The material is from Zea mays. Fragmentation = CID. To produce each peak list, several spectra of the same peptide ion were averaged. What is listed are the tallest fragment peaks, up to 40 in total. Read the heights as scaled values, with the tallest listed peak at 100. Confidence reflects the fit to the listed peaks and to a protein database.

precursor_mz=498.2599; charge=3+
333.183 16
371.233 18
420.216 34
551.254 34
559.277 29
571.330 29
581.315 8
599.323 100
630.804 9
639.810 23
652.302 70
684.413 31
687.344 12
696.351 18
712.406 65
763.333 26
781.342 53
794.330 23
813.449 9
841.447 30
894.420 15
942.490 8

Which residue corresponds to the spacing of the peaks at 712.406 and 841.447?
The gap comes to 129.041. The residue that fits is glutamate (E), residue mass 129.043.

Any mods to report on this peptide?
No.

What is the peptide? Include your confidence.
TLRPMLETMSWK [0.99]

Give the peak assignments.
333.183 is y2; 420.216 is y3; 551.254 is y4; 652.302 is y5; 781.342 is y6; 894.420 is y7; 639.810 is y10^2+; 696.351 is y11^2+; 371.233 is b3; 599.323 is b5; 712.406 is b6; 841.447 is b7; 942.490 is b8; 763.333 is y6-H2O; 630.804 is y10-H2O^2+; 687.344 is y11-H2O^2+; 581.315 is b5-H2O; 571.330 is a5; 684.413 is a6; 813.449 is a7